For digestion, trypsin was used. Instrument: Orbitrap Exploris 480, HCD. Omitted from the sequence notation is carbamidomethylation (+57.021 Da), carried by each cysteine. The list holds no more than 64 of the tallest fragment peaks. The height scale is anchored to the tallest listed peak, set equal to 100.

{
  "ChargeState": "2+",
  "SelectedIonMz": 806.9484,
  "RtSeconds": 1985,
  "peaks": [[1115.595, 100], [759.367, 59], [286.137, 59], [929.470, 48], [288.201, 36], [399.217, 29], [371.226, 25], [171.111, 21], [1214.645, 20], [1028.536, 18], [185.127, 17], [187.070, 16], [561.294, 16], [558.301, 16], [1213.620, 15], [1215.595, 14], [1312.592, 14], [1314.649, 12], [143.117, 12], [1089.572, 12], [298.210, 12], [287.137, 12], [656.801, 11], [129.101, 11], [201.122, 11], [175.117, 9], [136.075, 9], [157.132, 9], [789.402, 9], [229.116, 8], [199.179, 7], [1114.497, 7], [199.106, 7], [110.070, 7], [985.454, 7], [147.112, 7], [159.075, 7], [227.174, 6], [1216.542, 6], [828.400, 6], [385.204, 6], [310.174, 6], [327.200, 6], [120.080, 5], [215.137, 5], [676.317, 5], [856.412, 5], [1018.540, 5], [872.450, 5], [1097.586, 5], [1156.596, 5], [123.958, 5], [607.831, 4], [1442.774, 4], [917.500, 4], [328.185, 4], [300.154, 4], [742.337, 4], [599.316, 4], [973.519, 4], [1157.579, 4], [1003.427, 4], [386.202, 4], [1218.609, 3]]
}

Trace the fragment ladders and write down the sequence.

The 2+ precursor ion, m/z 806.9484, has neutral mass 1611.882 Da.

y series read C-terminus first; origin at water plus a proton (19.018):
y1 175.117: +156.099 = R
y2 288.201: +113.084 = L/I
y? 561.294: +273.093 = possibly S + W
y? 676.317: +115.023 = D
y? 789.402: +113.085 = L/I
y? 917.500: +128.098 = K
y? 1018.540: +101.040 = T
y? 1115.595: +97.055 = P
y? 1442.774: +327.179 = an unassigned stretch
From the last y ion to the intact peptide (MH+): 170.12 = possibly A + V, or G + L/I

b series from the N-terminal end, starting value H+ (1.007):
b2 171.111: +170.104 = possibly A + V, or G + L/I
b3 286.137: +115.026 = D
b4 399.217: +113.080 = L/I

From b 399.217, y 1115.595 and the neutral mass: 99.08 = V

Together the steps give [gap 170.104]DLVPTKLD[gap 273.093]LR, with each open stretch written as its mass. L stands for leucine or isoleucine, which have the same mass.

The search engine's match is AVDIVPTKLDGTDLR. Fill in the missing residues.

AV accounts for the 170.104 gap (calc. 170.106).
GTD accounts for the 273.093 gap (calc. 273.096).
Peptide mass: 1611.883 Da (calculated).

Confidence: high, 99%
Peak assignments: 175.117 is y1, 288.201 is y2, 561.294 is y5, 676.317 is y6, 789.402 is y7, 917.500 is y8, 1018.540 is y9, 1115.595 is y10, 558.301 is y10 2+, 607.831 is y11 2+, 1442.774 is y13, 171.111 is b2, 286.137 is b3, 399.217 is b4, 386.202 is y3-NH3, 1097.586 is y10-H2O, 599.316 is y11-NH3 2+, 143.117 is a2, 371.226 is a4, 159.075 is int GT, 199.106 is int PT, 201.122 is int DI-CO, 229.116 is int DI, 327.200 is int PTK, 328.185 is int VDI
Looks chimeric with: DALPTEEEQFAAYK (2+, m/z 806.38): 147.112 is y1, 187.070 is b2, 300.154 is b3, 310.174 is y2, 856.412 is y7, 985.454 is y8, 1114.497 is y9, 1312.592 is y11